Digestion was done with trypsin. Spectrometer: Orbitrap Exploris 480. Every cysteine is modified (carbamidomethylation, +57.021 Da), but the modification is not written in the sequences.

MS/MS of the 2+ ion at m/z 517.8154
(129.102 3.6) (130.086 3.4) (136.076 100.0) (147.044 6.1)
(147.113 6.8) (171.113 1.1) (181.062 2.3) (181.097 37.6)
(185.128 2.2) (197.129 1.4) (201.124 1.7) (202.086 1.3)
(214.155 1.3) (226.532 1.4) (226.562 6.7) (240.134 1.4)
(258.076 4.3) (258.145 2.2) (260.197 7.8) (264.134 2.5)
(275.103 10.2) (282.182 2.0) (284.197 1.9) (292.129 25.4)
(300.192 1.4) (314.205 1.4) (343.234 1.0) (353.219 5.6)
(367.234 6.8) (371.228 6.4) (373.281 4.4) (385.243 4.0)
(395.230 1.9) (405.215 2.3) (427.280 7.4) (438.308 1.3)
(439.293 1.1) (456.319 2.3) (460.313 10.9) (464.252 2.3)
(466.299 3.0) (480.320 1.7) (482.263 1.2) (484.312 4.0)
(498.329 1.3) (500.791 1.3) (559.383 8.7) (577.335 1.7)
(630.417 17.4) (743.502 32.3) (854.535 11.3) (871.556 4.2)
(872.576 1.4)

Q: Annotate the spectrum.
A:
* 147.11 = y1 +K
* 260.20 = y2 +L
* 373.28 = y3 +L
* 460.31 = y4 +S
* 559.38 = y5 +V
* 630.42 = y6 +A
* 743.50 = y7 +L
* 871.56 = y8 +Q
* 292.13 = b2 +YQ
* 405.22 = b3 +L
* 129.10 = y1-H2O
* 130.09 = y1-NH3
* 854.54 = y8-NH3
* 427.28 = y8-H2O++
* 275.10 = b2-NH3
* 264.13 = a2
* 171.11 = int. AV
* 185.13 = int. LA
* 201.12 = int. SL
* 240.13 = int. AVS-H2O
* 258.15 = int. AVS
* 282.18 = int. VSL-H2O
* 284.20 = int. LAV
* 300.19 = int. VSL
* 314.21 = int. SLL
* 371.23 = int. LAVS
* 136.08 = immonium Y

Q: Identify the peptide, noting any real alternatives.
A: YQLAVSLLK
Conf.: very strong
Other candidates: nothing close

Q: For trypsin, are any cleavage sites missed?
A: Missed sites: 0.